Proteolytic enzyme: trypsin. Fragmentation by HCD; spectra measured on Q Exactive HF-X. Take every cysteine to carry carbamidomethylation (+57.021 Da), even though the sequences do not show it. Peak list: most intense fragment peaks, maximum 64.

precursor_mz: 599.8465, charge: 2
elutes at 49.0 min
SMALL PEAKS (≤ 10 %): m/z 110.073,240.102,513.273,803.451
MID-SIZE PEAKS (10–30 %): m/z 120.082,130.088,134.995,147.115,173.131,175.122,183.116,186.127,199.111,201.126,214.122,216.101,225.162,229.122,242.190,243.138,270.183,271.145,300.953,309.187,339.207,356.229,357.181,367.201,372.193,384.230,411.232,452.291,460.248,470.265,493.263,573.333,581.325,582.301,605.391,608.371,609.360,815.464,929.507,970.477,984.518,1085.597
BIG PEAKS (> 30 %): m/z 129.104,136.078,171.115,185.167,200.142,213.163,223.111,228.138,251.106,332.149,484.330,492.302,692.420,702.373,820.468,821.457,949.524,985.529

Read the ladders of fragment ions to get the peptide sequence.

The precursor sits at m/z 599.8465 with charge 2+, so the neutral mass is 1197.678 Da.

Reading the y ions from the C-terminus, with water plus a proton (19.018) as the start:
y(n) 332.149: +313.131 = residues left unassigned
y(n) 460.248: +128.099 = K
y(n) 573.333: +113.085 = L/I
y(n) 702.373: +129.040 = E
y(n) 815.464: +113.091 = L/I
y(n) 929.507: +114.043 = N
y(n) 1085.597: +156.090 = a mass that would fit R, or G + V
Last y ion to whole peptide (MH+): 113.09 = L/I

The b ladder begins at 1.007 (a proton) and is read from the N-terminus:
b2 171.115: +170.108 = a mass that would fit A + V, or G + L/I
b3 270.183: +99.068 = V
b4 384.230: +114.047 = N

Between the cleavages of b 171.115 and y 1085.597, by the precursor mass: 57.02 = G

Reading, N- to C-terminus: LGVNLELK[313.131] (unresolved stretches are given as masses). Read L as L or I.

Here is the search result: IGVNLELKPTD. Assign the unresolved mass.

The gap of 313.131 is PTD, calculated 313.127.
Calculated mass 1197.661 Da; observed 1197.678 Da.

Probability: 99%
Fragment ions: b(2) 171.115 | a(3) 242.190 | b(3) 270.183 | y(3) 332.149 | b(4)-NH3 367.201 | b(4) 384.230 | y(4) 460.248 | y(5) 573.333 | y(6) 702.373 | y(7) 815.464 | y(8) 929.507 | y(10) 1085.597